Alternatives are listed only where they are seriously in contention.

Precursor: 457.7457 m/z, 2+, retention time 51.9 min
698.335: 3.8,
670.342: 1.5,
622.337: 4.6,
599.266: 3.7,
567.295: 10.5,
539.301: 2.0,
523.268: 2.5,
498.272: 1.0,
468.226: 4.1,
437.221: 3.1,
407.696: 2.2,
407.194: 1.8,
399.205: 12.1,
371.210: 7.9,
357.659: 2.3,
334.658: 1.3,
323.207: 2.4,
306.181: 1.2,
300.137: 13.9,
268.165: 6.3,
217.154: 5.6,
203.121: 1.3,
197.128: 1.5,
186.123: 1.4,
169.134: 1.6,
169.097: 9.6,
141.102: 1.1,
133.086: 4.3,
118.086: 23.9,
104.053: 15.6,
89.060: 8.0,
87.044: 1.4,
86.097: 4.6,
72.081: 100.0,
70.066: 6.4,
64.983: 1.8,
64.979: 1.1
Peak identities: [(118.086, "y1"), (217.154, "y2"), (197.128, "b2"), (268.165, "b3"), (399.205, "b4"), (567.295, "b6"), (698.335, "b7"), (169.134, "a2"), (371.210, "a4"), (539.301, "a6"), (670.342, "a7"), (141.102, "internal PA-CO"), (169.097, "internal PA"), (300.137, "internal PAM"), (468.226, "internal PAMPA"), (599.266, "internal PAMPAM"), (70.066, "imm. P"), (72.081, "imm. V"), (104.053, "imm. M")]
Peptide call: VPAMPAMVV
Est. probability: 0.99
Modified residues: none
Chemical formula: C41H71N9O10S2
Intensity explained: 83%
Protein: Unconventional myosin-XVB (MYO15B, Q96JP2)
Location: 1909-1917
Species: Homo sapiens

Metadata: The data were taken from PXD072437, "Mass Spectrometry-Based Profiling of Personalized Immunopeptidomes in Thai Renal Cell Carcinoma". Biological source: Homo sapiens. The peptides were not produced by a protease digestion step. Source instrument: Q Exactive HF.